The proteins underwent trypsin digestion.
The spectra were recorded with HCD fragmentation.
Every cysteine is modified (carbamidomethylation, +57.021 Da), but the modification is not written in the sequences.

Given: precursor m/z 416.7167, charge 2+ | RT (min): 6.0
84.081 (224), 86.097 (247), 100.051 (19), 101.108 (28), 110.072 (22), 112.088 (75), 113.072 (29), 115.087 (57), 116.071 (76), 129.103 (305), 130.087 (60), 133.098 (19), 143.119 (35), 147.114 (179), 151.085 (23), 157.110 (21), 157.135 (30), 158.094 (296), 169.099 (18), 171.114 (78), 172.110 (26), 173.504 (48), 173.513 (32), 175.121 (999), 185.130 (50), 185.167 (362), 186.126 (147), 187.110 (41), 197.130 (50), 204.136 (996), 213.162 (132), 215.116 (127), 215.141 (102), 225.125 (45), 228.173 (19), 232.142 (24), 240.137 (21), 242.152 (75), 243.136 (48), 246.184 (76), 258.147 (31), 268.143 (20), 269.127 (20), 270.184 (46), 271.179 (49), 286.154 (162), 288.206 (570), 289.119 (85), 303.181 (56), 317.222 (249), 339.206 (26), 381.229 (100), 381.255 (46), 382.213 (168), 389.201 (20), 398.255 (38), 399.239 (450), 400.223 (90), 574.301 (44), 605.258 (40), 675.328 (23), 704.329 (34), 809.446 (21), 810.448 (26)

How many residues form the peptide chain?
Residue count: 7.

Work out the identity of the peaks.
175.121 y_1, 232.142 y_2, 605.258 y_5, 704.329 y_6, 228.173 b_2, 157.110 y_1-H2O, 158.094 y_1-NH3, 215.116 y_2-NH3, 101.108 a_1, 84.081 imm. K-NH3, 112.088 imm. R-NH3

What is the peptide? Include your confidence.
  KVDEEGR (0.95)

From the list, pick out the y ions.
y1, y2, y5 and y6.

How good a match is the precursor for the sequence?
Referenced to the computed m/z of 416.7116, the error is +12.2 ppm.

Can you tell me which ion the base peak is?
m/z 175.121 is labelled y_1, which refers to the last residue (R), charge 1+.